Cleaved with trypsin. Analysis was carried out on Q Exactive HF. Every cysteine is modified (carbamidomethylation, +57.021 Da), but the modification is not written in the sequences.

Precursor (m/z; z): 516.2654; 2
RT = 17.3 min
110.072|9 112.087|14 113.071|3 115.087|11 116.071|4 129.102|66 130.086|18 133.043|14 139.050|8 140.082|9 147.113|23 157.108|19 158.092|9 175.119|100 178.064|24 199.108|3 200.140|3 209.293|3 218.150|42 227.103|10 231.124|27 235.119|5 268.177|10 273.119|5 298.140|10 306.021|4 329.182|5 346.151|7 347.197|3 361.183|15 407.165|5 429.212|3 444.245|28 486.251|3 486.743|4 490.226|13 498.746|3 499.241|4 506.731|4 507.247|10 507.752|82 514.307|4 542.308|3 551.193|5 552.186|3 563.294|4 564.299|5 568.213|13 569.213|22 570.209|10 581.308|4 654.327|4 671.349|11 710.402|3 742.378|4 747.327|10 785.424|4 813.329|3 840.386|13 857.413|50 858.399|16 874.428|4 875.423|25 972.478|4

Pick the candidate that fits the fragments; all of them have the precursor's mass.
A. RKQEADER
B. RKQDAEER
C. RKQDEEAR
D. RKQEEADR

It's D: RKQEEADR.

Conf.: 0.99
Assigned peaks: 175.119 (y(1)); 361.183 (y(3)); 490.226 (y(4)); 747.327 (y(6)); 875.423 (y(7)); 542.308 (b(4)); 671.349 (b(5)); 742.378 (b(6)); 857.413 (b(7)); 429.212 (b(7) 2+); 157.108 (y(1)-H2O); 158.092 (y(1)-NH3); 273.119 (y(2)-NH3); 858.399 (y(7)-NH3); 268.177 (b(2)-NH3); 654.327 (b(5)-NH3); 840.386 (b(7)-NH3); 514.307 (a(4)); 507.752 (precursor-NH3 2+); 112.087 (Imm-R-NH3)